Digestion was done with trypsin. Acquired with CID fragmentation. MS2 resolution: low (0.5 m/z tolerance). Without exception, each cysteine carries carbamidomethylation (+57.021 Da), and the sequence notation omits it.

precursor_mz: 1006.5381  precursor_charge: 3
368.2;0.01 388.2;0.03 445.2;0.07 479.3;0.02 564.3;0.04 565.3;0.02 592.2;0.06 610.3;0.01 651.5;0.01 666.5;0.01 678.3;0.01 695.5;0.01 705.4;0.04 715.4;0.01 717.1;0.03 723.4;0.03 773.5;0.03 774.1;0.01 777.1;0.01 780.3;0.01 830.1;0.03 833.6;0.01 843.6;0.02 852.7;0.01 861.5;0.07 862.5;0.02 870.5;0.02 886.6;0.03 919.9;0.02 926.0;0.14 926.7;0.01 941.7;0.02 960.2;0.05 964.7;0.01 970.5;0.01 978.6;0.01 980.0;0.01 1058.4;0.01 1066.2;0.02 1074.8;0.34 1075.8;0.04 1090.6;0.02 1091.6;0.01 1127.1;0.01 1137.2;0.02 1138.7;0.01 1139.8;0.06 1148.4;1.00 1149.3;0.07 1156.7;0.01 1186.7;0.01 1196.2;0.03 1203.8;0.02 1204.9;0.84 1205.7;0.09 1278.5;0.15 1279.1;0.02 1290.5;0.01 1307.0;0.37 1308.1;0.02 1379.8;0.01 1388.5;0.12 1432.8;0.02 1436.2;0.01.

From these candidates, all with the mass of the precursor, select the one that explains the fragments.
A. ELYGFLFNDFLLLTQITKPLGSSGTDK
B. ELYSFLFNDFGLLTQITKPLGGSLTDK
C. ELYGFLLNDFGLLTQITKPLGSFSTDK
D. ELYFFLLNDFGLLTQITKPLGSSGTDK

A = ELYGFLFNDFLLLTQITKPLGSSGTDK. The b and y ion matches total 21 for A, 4 for B, 10 for C and 13 for D.

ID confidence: very high, 99%
Labelled peaks:
1148.4,y21(2+)
1204.9,y22(2+)
1307.0,y24(2+)
1074.8,y20(2+)
1278.5,y23(2+)
926.0,y25(3+)
1388.5,y25(2+)
861.5,y9
445.2,b4-18
592.2,b5-18
960.2,y18(2+)
705.4,b6-18
886.6,y17(2+)
830.1,y16(2+)
388.2,b3-18
723.4,b6
773.5,y15(2+)
1090.6,y11
870.5,b7
862.5,y9 iso1
1091.6,y11 iso1